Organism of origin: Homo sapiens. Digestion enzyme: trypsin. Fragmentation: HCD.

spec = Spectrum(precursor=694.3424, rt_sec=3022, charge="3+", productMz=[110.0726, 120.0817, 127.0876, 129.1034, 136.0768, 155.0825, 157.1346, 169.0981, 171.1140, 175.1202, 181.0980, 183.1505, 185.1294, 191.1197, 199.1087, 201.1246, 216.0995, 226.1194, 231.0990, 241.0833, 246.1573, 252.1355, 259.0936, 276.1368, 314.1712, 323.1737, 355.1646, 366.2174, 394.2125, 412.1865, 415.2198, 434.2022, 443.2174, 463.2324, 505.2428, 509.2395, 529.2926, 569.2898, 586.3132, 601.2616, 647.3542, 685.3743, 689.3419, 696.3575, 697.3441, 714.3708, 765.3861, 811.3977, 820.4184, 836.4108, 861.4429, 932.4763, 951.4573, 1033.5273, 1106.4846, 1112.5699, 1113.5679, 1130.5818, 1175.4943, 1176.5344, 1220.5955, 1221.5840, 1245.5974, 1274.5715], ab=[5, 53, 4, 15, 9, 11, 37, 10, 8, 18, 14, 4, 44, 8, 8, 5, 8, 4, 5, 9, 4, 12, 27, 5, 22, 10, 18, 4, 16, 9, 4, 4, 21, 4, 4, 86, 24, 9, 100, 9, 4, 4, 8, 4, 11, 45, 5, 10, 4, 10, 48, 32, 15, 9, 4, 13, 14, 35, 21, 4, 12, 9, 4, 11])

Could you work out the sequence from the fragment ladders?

The neutral mass calculated from the precursor m/z 694.3424 and charge 3+ is 2080.005 Da.

Here is the y series, read from the C-terminus and starting from water plus a proton (19.018):
y1 175.1202: +156.1024 = R
y2 246.1573: +71.0371 = A
y4 529.2926: +283.1353 = a gap, perhaps P + W
y5 586.3132: +57.0206 = G
y6 714.3708: +128.0576 = Q
y7 861.4429: +147.0721 = F
y8 932.4763: +71.0334 = A
y9 1033.5273: +101.0510 = T
y10 1130.5818: +97.0545 = P
y11 1245.5974: +115.0156 = D
Taking the last y ion from MH+ leaves 835.42 = an open gap

b series, N-terminal residue first, counted from a proton (1.007):
b2 185.1294: +184.1221 = a gap, perhaps A + L/I
b3 314.1712: +129.0418 = E
b4 443.2174: +129.0462 = E
b(n) 765.3861: +322.1687 = an open gap
b(n) 836.4108: +71.0247 = A
b(n) 951.4573: +115.0465 = D
b(n) 1220.5955: +269.1382 = an open gap

Result: (184.1221 Da)EE(322.1687 Da)ADPTAFQG(283.1353 Da)AR, incomplete where a mass is shown.

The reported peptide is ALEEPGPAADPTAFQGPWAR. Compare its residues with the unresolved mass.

Gap 184.1221 -> AL (184.121)
Gap 322.1687 -> PGPA (322.164)
Gap 283.1353 -> PW (283.132)
Peptide mass: 2080.001 Da (calculated).

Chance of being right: 99%
Peak annotations:
* 120.0817 = imm. F
* 127.0876 = internal PG-CO
* 155.0825 = internal PG
* 157.1346 = a(2)
* 169.0981 = internal PA
* 171.1140 = internal PT-CO
* 175.1202 = y(1)
* 181.0980 = internal PT-H2O
* 185.1294 = b(2)
* 199.1087 = internal PT
* 226.1194 = internal GPA
* 231.0990 = internal EE-CO
* 241.0833 = internal EE-H2O
* 246.1573 = y(2)
* 252.1355 = internal PGP
* 259.0936 = internal EE
* 276.1368 = internal FQ
* 314.1712 = b(3)
* 323.1737 = internal PGPA
* 355.1646 = internal PAAD
* 394.2125 = internal PGPAA
* 415.2198 = a(4)
* 443.2174 = b(4)
* 509.2395 = internal PGPAAD
* 529.2926 = y(4)
* 569.2898 = y(5)-NH3
* 586.3132 = y(5)
* 697.3441 = y(6)-NH3
* 714.3708 = y(6)
* 765.3861 = b(8)
* 811.3977 = y(16)-NH3 2+
* 836.4108 = b(9)
* 861.4429 = y(7)
* 932.4763 = y(8)
* 951.4573 = b(10)
* 1033.5273 = y(9)
* 1112.5699 = y(10)-H2O
* 1113.5679 = y(10)-NH3
* 1130.5818 = y(10)
* 1220.5955 = b(13)
* 1245.5974 = y(11)